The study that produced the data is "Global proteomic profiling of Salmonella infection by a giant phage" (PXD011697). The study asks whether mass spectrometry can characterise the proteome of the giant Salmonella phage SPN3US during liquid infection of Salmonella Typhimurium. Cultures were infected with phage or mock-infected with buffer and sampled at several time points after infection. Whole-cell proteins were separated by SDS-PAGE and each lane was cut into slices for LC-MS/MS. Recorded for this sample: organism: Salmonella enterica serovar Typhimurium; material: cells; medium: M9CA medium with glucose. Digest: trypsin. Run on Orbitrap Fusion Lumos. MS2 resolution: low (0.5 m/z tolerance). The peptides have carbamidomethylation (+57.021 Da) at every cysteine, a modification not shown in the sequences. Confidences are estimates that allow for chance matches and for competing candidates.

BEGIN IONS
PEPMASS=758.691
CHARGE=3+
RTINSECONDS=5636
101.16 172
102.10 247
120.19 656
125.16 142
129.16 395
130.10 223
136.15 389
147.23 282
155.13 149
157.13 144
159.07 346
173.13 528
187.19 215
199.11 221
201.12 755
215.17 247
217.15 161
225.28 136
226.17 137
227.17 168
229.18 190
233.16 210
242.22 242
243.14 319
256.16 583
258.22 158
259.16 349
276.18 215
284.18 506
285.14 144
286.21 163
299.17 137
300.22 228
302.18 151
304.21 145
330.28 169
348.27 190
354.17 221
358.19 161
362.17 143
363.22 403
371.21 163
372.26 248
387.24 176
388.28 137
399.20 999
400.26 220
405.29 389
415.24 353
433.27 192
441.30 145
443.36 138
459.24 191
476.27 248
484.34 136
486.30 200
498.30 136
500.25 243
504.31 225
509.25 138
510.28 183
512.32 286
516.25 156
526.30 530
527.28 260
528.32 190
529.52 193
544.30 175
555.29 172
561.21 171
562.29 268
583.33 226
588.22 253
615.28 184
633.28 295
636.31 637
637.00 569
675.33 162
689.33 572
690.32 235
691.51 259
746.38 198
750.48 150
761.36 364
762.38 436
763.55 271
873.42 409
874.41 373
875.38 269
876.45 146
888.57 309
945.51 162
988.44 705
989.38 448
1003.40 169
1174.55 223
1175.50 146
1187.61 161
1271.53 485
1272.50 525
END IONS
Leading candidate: AEFGVEELQPWDIAYYSEK
Confidence: very strong
Modified residues: none
Calculated mass: 2273.0528 Da
Share of listed intensity explained: 43%
Cleavages seen: 15 of 18
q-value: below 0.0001
Neutral mass: 2273.051 Da
Peaks accounted for:
  147.23 y1
  276.18 y2
  363.22 y3
  526.30 y4
  689.33 y5
  873.42 y7
  988.44 y8
  1174.55 y9
  1271.53 y10
  636.31 y10^2+
  201.12 b2
  348.27 b3
  405.29 b4
  504.31 b5
  633.28 b6
  762.38 b7
  1003.40 b9
  129.16 y1-18
  258.22 y2-18
  259.16 y2-17
  509.25 y4-17
  387.24 b4-18
  486.30 b5-18
  615.28 b6-18
  173.13 a2
  476.27 a5
  120.19 imm F
  136.15 imm Y
  159.07 imm W
  690.32 y5 isotope
  763.55 b7 isotope
  989.38 y8 isotope
  1175.50 y9 isotope